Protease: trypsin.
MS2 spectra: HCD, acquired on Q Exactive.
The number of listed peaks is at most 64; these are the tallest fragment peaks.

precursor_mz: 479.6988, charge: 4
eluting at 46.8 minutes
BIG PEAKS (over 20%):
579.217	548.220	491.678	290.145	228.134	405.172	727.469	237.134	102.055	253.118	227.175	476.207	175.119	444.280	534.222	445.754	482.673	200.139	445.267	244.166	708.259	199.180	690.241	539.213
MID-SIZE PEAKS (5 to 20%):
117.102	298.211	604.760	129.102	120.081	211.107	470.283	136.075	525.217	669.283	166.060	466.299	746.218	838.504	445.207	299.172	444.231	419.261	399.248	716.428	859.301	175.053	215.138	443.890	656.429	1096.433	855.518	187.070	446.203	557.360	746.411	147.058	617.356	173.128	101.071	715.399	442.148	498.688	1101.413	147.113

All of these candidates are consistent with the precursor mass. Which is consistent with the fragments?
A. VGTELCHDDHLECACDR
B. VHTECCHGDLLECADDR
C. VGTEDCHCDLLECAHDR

Result: B, VHTECCHGDLLECADDR.

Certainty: 99%
Peak assignments: y5 = 579.22; b10^2+ = 548.22; b9^2+ = 491.68; y2 = 290.15; y3 = 405.17; b2 = 237.13; Imm-E = 102.06; internal-LL = 227.18; y4 = 476.21; y1 = 175.12; b9-H2O^2+ = 482.67; y6 = 708.26; internal-LL-CO = 199.18; b10-H2O^2+ = 539.21; b11^2+ = 604.76; b12^2+ = 669.28; internal-CA = 175.05; internal-AD = 187.07; internal-CA-CO = 147.06